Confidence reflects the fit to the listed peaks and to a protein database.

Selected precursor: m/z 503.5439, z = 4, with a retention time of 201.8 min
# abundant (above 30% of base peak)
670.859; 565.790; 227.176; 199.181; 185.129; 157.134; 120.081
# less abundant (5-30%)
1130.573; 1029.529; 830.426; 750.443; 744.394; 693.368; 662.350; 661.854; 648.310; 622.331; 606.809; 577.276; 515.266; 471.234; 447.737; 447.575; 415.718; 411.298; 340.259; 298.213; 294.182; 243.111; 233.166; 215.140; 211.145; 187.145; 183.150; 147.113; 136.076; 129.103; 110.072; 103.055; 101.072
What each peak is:
mz,ion
147.113,y1 +K
693.368,y5
830.426,y6 +H
415.718,y6(2+)
1029.529,y8 +AQ
515.266,y8(2+)
1130.573,y9 +T
565.790,y9(2+)
622.331,y10(2+) +L
670.859,y11(2+) +P
447.575,y11(3+)
744.394,y12(2+) +F
185.129,b2 +AL
298.213,b3 +L
411.298,b4 +L
129.103,y1-H2O
471.234,y7-NH3(2+)
661.854,y11-H2O(2+)
662.350,y11-NH3(2+)
157.134,a2
183.150,int PL-CO
187.145,int LT-CO
199.181,int LL-CO
211.145,int PL
215.140,int LT
227.176,int LL
340.259,int LLL
101.072,imm. Q
110.072,imm. H
120.081,imm. F
Peptide candidates:
- ALLLLFPLTAQHENFRK (99%)
Elemental formula: C95H151N25O23 | Theoretical neutral mass: 2010.1415 Da | Cleavages seen: 11 of 16 | Source protein: Ubiquitin carboxyl-terminal hydrolase isozyme L1 (UCHL1, P09936) | Protein positions: 48-64 | Organism: Homo sapiens | Stretches of unproven order: A1-L2, A10-Q11, E13-R16

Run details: Material from Homo sapiens was analysed. HLA class I complexes immunoaffinity purified from cells, peptides eluted; some samples SILAC labelled or SCX fractionated; LC-MS/MS on Q Exactive. The sample: material: cells; extract: HLA class I bound peptides (immunoprecipitation); fraction: SCX fraction 3. The technique used to fragment the peptides was HCD.